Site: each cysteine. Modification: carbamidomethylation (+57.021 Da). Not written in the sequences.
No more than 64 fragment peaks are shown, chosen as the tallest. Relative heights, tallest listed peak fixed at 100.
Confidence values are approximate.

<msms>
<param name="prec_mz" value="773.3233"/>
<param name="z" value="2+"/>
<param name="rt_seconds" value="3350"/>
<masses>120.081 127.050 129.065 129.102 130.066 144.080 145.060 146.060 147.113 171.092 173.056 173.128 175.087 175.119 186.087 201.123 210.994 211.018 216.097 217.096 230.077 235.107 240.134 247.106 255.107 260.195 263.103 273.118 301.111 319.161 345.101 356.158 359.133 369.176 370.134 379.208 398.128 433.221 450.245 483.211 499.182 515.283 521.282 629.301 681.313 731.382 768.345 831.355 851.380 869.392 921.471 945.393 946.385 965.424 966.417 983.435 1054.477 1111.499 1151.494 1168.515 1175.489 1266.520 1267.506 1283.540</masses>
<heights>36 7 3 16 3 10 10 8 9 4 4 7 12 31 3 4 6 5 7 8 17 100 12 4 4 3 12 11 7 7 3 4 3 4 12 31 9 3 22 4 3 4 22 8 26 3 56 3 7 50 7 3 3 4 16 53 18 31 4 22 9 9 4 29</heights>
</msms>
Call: DFN[Deamidated]GGANTSCAAGFR (high, 99%)
Modifications: deamidation on N3
Molecular formula: C63H92N20O24S
Calculated mass: 1544.6314 Da
Matched intensity: 74%
Backbone bonds with an ion: 12 of 14
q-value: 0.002
Measured neutral mass: 1544.632 Da
Peak identities: 120.081 (imm(F)), 129.065 (internal GA), 145.060 (internal N[Deamidated]G-CO), 173.056 (internal N[Deamidated]G), 175.119 (y1), 186.087 (internal AN), 216.097 (internal NT), 230.077 (internal N[Deamidated]GG), 235.107 (a2), 263.103 (b2), 301.111 (internal N[Deamidated]GGA), 379.208 (y3), 433.221 (y4-NH3), 450.245 (y4), 483.211 (y9-H2O 2+), 521.282 (y5), 681.313 (y6), 768.345 (y7), 851.380 (y8-H2O), 869.392 (y8), 965.424 (y9-H2O), 966.417 (y9-NH3), 983.435 (y9), 1054.477 (y10), 1111.499 (y11), 1151.494 (y12-NH3), 1168.515 (y12), 1266.520 (y13-NH3), 1283.540 (y13)

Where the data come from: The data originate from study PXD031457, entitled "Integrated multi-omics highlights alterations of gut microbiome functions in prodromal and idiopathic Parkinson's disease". The peptides come from proteins digested with trypsin. MS instrument: Q Exactive HF.